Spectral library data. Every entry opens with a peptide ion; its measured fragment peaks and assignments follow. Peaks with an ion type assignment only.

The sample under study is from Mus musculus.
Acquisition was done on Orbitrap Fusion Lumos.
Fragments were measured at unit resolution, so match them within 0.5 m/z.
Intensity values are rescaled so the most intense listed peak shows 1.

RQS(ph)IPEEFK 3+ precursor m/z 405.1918
[129.14 0.63] "a1"
[147.09 0.53] "y1"
[227.09 0.31] "b3^2"
[285.15 1.00] "b2"
[294.18 0.34] "y2"
[325.29 0.25] "y5^2"
[354.20 0.79] "b3-98"
[355.25 0.20] "b3-98+i"
[434.18 0.08] "b3-18"
[534.23 0.10] "b8^2 or y4-18"
[552.23 0.22] "y4"
[565.26 0.12] "b4"
[649.37 0.23] "y5"
[650.36 0.09] "y5+i"
Est. probability: 0.99